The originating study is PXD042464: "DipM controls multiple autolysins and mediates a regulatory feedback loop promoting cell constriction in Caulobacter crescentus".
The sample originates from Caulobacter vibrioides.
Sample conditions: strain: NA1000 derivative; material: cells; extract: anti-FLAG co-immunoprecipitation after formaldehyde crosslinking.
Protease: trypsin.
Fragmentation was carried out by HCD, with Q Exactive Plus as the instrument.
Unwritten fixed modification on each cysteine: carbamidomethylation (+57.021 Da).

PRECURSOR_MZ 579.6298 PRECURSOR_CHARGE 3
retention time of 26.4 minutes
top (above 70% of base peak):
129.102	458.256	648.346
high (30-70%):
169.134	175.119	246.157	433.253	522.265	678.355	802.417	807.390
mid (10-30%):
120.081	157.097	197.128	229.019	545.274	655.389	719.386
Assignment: RYLSQPGQEGVFEAR - high, 99%
Modified residues: none
Formula: C76H117N23O24
Monoisotopic mass: 1735.8642 Da
Precursor error: +1.9 ppm
Matched intensity: 71%
Cleavages seen: 8 of 14
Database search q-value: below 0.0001
Protein: D-xylonate dehydratase (xylD, Q9A9Z2)
Position in protein: 411-425
Organism: Caulobacter vibrioides
Precursor neutral mass: 1735.868 Da
Residues whose order the peaks leave open: R1-L3, S4-Q5, P6-G7, G10-V11, F12-E13
Matched peaks: y1 = 175.119 | y2 = 246.157 | y4 = 522.265 | y6 = 678.355 | y7 = 807.390 | y10^2 = 545.274 | b3 = 433.253 | b5 = 648.346 | b7 = 802.417 | int GV-CO = 129.102 | int GV = 157.097 | imm. F = 120.081